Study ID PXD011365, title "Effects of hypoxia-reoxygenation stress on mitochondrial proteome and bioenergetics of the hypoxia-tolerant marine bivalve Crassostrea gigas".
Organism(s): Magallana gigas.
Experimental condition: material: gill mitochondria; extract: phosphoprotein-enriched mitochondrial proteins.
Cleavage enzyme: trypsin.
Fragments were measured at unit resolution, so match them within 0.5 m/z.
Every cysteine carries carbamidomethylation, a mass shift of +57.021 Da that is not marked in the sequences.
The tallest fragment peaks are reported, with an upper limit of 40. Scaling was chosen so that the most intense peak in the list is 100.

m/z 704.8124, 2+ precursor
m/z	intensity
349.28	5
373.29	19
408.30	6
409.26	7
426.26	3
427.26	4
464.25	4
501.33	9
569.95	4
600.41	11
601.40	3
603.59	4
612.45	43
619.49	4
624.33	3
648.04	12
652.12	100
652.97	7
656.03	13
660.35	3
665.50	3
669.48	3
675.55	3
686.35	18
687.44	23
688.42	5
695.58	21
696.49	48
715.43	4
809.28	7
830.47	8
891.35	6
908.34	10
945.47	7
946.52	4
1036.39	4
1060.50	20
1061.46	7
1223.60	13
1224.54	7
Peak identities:
  612.45 y10(2+)
  695.58 parent-H2O(2+)
  1060.50 y9
  373.29 y3
  1223.60 y10
  648.04 y11(2+)
  600.41 y5
  908.34 b8
  501.33 y4
  830.47 y7
  1061.46 y9+i
  1224.54 y10+i
  809.28 b7
  945.47 y8
  891.35 b8-NH3
  946.52 y8+i
  464.25 b4
  715.43 y6
  1036.39 b9
  601.40 y5+i
Best candidate: NAYDDDDVKPEK
Assignment confidence: 99%
Calculated mass: 1407.6154 Da | Mass error: -3.7 ppm | Explained intensity: 45% | Cleavages seen: 9 of 11 | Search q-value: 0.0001 | Precursor neutral mass: 1407.610 Da | Stretches of unproven order: P10-K12